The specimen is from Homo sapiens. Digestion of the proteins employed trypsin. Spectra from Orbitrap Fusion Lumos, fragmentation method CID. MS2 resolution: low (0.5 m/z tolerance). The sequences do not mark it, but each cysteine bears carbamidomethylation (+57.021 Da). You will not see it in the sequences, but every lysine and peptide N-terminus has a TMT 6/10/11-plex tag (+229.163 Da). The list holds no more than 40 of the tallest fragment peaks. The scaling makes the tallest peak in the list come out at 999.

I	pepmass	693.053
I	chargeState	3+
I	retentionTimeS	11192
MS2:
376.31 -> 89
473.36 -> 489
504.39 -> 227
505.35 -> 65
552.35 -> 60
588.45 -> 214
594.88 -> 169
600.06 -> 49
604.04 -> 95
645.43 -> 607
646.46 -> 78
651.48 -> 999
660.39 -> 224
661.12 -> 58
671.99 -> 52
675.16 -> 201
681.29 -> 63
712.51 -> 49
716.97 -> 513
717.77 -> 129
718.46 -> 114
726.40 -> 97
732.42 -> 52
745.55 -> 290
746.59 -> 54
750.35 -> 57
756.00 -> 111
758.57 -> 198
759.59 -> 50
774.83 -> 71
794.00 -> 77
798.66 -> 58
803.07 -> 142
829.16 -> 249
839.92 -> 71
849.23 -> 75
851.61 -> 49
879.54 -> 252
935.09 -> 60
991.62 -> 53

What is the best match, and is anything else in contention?
TLCQFPETLLGDPK (very strong)

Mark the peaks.
mz,ion
376.31,y1
473.36,y2
588.45,y3
594.88,b8-H2O++
600.06,y9++
604.04,b8++
645.43,y4
646.46,y4 13C
651.48,b9-H2O++
660.39,b9++
716.97,b10++
732.42,b4
745.55,b11++
758.57,y5
759.59,y5 13C
794.00,b12-H2O++
803.07,b12++
879.54,b5